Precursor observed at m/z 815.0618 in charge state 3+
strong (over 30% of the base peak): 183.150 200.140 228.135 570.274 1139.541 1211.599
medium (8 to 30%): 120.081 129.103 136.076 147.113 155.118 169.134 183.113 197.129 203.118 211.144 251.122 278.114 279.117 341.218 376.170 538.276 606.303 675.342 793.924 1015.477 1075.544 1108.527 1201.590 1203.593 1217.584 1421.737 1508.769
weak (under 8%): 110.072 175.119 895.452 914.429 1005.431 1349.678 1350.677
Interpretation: NILDSDNYSPIPVTSEEMYKK (probable, 90%)
Modifications: none
Calculated monoisotopic mass: 2442.1625 Da
Share of listed intensity explained: 55%
Bonds covered: 8 of 20
From protein: Exocyst complex component 6B (EXOC6B, Q9Y2D4)
Species: Homo sapiens
Observed mass: 2442.164 Da
Ions assigned: 200.140 [a2], 1211.599 [y10], 183.150 [PI-CO internal], 228.135 [b2], 606.303 [y10++], 1421.737 [y12], 211.144 [PI internal], 1015.477 [y8], 136.076 [Imm-Y], 169.134 [PV-CO internal], 278.114 [NY internal], 129.103 [y1-H2O], 1508.769 [y13], 147.113 [y1], 341.218 [b3], 197.129 [PV internal], 1108.527 [y19++], 914.429 [y7]

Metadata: Species: Homo sapiens. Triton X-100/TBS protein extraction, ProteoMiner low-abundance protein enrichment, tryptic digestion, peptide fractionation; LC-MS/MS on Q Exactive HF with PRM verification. Sample details: material: bladder tissue; method: LC-MS/MS, Q Exactive HF. For digestion, trypsin was used. Peptide fragmentation: HCD.